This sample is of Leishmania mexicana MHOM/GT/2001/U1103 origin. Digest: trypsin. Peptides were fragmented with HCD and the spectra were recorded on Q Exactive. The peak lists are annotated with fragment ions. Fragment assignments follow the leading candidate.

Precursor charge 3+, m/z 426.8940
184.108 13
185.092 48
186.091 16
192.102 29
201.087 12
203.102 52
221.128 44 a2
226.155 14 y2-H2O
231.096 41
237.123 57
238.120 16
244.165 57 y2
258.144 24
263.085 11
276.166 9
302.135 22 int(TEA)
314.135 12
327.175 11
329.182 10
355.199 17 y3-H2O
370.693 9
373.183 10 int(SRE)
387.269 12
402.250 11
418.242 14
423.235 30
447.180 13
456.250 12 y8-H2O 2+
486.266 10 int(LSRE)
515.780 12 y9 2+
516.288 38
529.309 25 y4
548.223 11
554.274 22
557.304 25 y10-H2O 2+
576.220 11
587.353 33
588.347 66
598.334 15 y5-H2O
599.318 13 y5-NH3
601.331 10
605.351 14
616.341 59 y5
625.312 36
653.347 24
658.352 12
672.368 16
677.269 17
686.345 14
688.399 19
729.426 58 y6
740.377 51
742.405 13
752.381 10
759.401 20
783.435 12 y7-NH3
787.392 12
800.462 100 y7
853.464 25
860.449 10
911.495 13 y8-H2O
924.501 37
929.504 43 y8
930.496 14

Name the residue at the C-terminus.
Lysine, written K.

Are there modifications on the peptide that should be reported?
No.

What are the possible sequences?
#1 FTTEALSREPK, probability 0.99

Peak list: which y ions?
y2, y4, y5, y6, y7, y8 and y9.

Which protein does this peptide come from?
Dynein heavy chain (LMXM_23_1310, E9AWF1), residues 1284 to 1294.